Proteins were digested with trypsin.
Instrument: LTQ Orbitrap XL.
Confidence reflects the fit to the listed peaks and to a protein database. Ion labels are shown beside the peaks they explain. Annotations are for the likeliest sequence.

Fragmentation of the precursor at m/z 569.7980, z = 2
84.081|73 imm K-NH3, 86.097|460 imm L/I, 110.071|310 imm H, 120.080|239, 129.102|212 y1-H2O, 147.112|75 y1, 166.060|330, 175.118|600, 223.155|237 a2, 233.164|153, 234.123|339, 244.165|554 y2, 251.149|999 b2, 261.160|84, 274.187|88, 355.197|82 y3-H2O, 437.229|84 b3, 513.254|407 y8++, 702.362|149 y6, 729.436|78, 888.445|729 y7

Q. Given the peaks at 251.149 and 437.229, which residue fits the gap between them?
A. The distance between the peaks is 186.080, which fits the residue mass of tryptophan (W), 186.079.

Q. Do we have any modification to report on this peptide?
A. No, nothing to report.

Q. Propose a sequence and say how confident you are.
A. LHWTIDEPK
How sure: 0.99

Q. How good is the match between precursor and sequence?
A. Theoretical m/z 569.7982; mass error -0.4 ppm.